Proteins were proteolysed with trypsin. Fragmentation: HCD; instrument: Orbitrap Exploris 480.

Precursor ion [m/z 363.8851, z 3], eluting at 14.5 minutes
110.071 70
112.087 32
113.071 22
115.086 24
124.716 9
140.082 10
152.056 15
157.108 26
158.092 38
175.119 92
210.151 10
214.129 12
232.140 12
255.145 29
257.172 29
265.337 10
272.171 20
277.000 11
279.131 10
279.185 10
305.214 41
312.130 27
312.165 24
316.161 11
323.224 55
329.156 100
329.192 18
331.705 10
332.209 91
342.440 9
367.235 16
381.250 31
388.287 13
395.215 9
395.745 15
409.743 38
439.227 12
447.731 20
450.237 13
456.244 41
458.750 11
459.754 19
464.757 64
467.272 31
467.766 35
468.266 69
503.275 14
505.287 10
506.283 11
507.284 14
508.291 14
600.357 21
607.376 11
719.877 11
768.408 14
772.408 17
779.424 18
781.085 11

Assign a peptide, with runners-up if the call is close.
RGDK[+304.2071]GPR (0.99)

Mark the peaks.
112.087 (imm R-NH3); 157.108 (y1-H2O); 158.092 (y1-NH3); 175.119 (y1); 214.129 (b2); 255.145 (y2-NH3); 272.171 (y2); 305.214 (tag ion); 312.130 (b3-NH3); 312.165 (y3-NH3); 329.156 (b3); 329.192 (y3); 381.250 (y4^2+); 409.743 (b5^2+); 467.272 (y6^2+)

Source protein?
Collagen alpha-3(VI) chain (COL6A3, P12111), residues 2136 to 2142.

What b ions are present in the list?
b2, b3 and b5.

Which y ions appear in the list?
y1, y2, y3, y4 and y6.

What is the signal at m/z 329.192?
m/z 329.192 corresponds to y3, i.e. the last 3 residues (GPR), charge 1+.